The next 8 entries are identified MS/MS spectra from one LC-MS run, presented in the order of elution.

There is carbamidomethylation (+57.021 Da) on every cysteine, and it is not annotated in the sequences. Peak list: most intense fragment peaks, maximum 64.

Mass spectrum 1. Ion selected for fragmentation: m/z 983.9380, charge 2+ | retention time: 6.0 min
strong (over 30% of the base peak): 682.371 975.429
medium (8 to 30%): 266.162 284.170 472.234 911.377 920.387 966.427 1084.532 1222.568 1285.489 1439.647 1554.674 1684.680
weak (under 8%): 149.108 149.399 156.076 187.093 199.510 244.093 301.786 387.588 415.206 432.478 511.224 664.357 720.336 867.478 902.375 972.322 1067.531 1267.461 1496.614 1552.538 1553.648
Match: EGVQDCGHGCGKPLGMHK [0.90]
Ions assigned: y2+ at 284.170, y3+ at 415.206, y4+ at 472.234, y6+ at 682.371, y8+ at 867.478, y10+ at 1084.532, y14+ at 1553.648, b12+ at 1285.489, y10-NH3+ at 1067.531, b5-H2O+ at 511.224, b12-H2O+ at 1267.461, b17-NH3++ at 902.375, p-NH3++ at 975.429

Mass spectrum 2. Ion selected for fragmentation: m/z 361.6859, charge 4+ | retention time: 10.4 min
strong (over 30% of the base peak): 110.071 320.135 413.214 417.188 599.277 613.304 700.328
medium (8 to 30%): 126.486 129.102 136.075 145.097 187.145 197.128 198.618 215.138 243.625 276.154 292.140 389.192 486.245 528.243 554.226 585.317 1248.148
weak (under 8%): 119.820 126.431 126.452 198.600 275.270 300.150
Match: EAHPPVLTADHEK [0.90]
Ions assigned: y2+ at 276.154, y3+ at 413.214, y4+ at 528.243, y5+ at 599.277, y6+ at 700.328, y1-H2O+ at 129.102, y3-NH3++ at 198.600, b3-H2O+ at 320.135, b4-H2O+ at 417.188, b6-H2O+ at 613.304, internal LT-CO at 187.145, internal PV at 197.128, internal LT at 215.138, immonium H at 110.071

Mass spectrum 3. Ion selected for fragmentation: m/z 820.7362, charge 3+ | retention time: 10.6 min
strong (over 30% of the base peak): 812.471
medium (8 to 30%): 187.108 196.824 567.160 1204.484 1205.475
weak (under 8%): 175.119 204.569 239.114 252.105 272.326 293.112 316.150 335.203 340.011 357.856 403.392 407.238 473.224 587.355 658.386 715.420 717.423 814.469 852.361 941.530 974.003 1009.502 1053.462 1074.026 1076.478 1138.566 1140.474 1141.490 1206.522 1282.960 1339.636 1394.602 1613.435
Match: SVEEASAQHNPGGQQQPGAGGIGKR [0.90]
Ions assigned: y1+ at 175.119, y8+ at 715.420, y9+ at 812.471, b2+ at 187.108, b3+ at 316.150, b10+ at 1053.462

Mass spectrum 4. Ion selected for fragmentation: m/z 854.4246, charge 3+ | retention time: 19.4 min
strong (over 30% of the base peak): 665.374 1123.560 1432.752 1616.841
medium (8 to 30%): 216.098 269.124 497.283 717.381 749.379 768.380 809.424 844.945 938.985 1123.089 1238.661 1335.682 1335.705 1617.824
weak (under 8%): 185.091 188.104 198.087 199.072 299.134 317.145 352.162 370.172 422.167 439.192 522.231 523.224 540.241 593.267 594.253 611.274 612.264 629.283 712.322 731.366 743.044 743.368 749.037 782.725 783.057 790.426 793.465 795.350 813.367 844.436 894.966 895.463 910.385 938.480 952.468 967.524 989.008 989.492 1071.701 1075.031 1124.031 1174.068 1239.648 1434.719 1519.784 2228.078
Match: NTTPGNTSTAPSPPPSSSSKPAPPQR [0.99]
Ions assigned: y4+ at 497.283, y6+ at 665.374, y7+ at 793.465, y9+ at 967.524, y12+ at 1238.661, y13+ at 1335.705, y14+ at 1432.752, y15+ at 1519.784, y16+ at 1616.841, y17++ at 844.436, y18++ at 894.966, y19++ at 938.480, y20++ at 989.008, y24+++ at 782.725, b2+ at 216.098, b3+ at 317.145, y23-NH3+ at 2228.078, b2-H2O+ at 198.087, b2-NH3+ at 199.072, b3-H2O+ at 299.134, a2+ at 188.104, internal PS at 185.091, internal PGN at 269.124, internal TPGN at 370.172

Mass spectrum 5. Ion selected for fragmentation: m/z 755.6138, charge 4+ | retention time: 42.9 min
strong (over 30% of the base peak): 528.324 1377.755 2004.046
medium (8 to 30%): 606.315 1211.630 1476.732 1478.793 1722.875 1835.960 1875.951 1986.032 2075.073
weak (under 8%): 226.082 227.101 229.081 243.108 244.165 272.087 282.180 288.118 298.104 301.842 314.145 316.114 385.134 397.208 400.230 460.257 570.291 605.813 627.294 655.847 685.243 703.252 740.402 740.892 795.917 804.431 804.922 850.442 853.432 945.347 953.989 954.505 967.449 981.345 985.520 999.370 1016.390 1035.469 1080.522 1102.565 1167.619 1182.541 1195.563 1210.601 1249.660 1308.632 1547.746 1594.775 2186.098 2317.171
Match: [+42.0106]-ADSSDNANQAPAIDETPISPSRPDPQRK [0.99]
Ions assigned: y4+ at 528.324, y6+ at 740.402, y10+ at 1167.619, y12+ at 1377.755, y13+ at 1478.793, y14++ at 804.431, y15+ at 1722.875, y16+ at 1835.960, y17++ at 953.989, y18+ at 2004.046, y19+ at 2075.073, y21+ at 2317.171, b2+ at 229.081, b3+ at 316.114, b7+ at 703.252, b9+ at 945.347, b10+ at 1016.390, y14-NH3++ at 795.917, y15-NH3++ at 853.432, y18-H2O+ at 1986.032, y20-NH3+ at 2186.098, b3-H2O+ at 298.104, b4-H2O+ at 385.134, b7-H2O+ at 685.243, b10-NH3+ at 999.370, a3+ at 288.118, internal NQ at 243.108, internal PAI at 282.180, internal ANQ at 314.145, internal PAID at 397.208, internal PAIDET at 627.294

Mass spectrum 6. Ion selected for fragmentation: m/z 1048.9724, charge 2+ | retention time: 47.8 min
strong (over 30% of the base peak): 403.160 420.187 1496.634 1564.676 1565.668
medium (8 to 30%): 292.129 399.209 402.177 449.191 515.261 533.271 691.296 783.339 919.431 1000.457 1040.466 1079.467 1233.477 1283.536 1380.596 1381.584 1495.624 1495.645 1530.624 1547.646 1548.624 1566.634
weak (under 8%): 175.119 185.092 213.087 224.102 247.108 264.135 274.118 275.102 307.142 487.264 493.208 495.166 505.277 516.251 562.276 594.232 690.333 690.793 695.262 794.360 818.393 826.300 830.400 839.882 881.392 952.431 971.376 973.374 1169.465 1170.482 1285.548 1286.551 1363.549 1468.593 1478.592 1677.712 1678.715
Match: QYQIPSPNGCASAEFDNAK [0.90]
Ions assigned: y7+ at 794.360, y8+ at 881.392, y9+ at 952.431, y12+ at 1283.536, y13+ at 1380.596, y13++ at 690.793, y15+ at 1564.676, b2+ at 292.129, b3+ at 420.187, b4+ at 533.271, y13-NH3+ at 1363.549, y15-NH3+ at 1547.646, b2-H2O+ at 274.118, b2-NH3+ at 275.102, b3-H2O+ at 402.177, b3-NH3+ at 403.160, b4-H2O+ at 515.261, b4-NH3+ at 516.251, b12-H2O+ at 1285.548, b12-NH3+ at 1286.551, a2+ at 264.135, a4+ at 505.277, p-NH3++ at 1040.466
Likely co-fragmented peptide: QCGPSVCSGDTPHCCNESCGICTAPDGFCTQQLCNR (4+), giving y1+ at 175.119, y3+ at 449.191, y4+ at 562.276, y5+ at 690.333, y6+ at 818.393, y8+ at 1079.467, y12+ at 1495.645

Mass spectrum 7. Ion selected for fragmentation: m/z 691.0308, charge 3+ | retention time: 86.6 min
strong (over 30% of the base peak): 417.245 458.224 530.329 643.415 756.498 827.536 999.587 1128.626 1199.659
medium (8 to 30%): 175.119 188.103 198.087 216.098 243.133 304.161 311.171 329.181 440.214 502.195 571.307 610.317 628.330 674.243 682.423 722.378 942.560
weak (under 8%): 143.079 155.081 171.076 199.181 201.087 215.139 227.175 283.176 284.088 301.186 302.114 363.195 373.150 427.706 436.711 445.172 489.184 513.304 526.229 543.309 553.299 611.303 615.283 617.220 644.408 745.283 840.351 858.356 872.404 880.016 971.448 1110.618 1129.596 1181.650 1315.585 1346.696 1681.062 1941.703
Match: NTIEIGPM[+15.9949]AEGDALLLLER [0.99]
Ions assigned: y1+ at 175.119, y2+ at 304.161, y3+ at 417.245, y4+ at 530.329, y5+ at 643.415, y6+ at 756.498, y7+ at 827.536, y8+ at 942.560, y9+ at 999.587, y10+ at 1128.626, y11+ at 1199.659, y12+ at 1346.696, y13++ at 722.378, b2+ at 216.098, b3+ at 329.181, b4+ at 458.224, b5+ at 571.307, b6+ at 628.330, b13+ at 1315.585, y4-NH3+ at 513.304, y10-H2O+ at 1110.618, y11-H2O+ at 1181.650, b2-H2O+ at 198.087, b3-H2O+ at 311.171, b4-H2O+ at 440.214, b5-H2O+ at 553.299, b6-H2O+ at 610.317, b6-NH3+ at 611.303, a2+ at 188.103, a3+ at 301.186, a5+ at 543.309, internal GP at 155.081, internal LL-CO at 199.181, internal AE at 201.087, internal TI at 215.139, internal LL at 227.175, internal IE at 243.133, internal GPM[+15.9949] at 302.114, internal PM[+15.9949]AE at 445.172, internal PM[+15.9949]AEG at 502.195, internal PM[+15.9949]AEGD at 617.220

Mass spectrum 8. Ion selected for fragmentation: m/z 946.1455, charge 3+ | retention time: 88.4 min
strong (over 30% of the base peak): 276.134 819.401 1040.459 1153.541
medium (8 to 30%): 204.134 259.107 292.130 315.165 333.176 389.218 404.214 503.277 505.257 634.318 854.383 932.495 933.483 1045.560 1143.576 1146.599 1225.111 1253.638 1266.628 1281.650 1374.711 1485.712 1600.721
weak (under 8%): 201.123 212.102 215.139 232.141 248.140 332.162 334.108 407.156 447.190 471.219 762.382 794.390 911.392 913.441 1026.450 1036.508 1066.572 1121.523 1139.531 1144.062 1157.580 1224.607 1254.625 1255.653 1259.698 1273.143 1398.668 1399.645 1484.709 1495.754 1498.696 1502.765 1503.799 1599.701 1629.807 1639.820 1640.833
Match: FQLYTLTSDQHQDLTILGQMVAEGK [0.99]
Ions assigned: y2+ at 204.134, y3+ at 333.176, y4+ at 404.214, y5+ at 503.277, y6+ at 634.318, y7+ at 762.382, y8+ at 819.401, y9+ at 932.495, y10+ at 1045.560, y11+ at 1146.599, y12+ at 1259.698, y13+ at 1374.711, y14+ at 1502.765, y15+ at 1639.820, y22++ at 1224.607, b2+ at 276.134, b3+ at 389.218, y3-H2O+ at 315.165, b2-NH3+ at 259.107, a2+ at 248.140, internal TL at 215.139, y22++ isotope at 1225.111, y15+ isotope at 1640.833

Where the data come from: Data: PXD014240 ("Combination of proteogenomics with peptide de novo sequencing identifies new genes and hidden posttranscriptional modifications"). In terms of species, the sample is from Sordaria macrospora. Sample conditions: strain: R19027 (wild type); genotype: wild type; genome: PRJNA391581; material: mycelium; time: 7 days; medium: BMM liquid medium; method: trypsin digestion, pH 8. Protein cleavage by trypsin.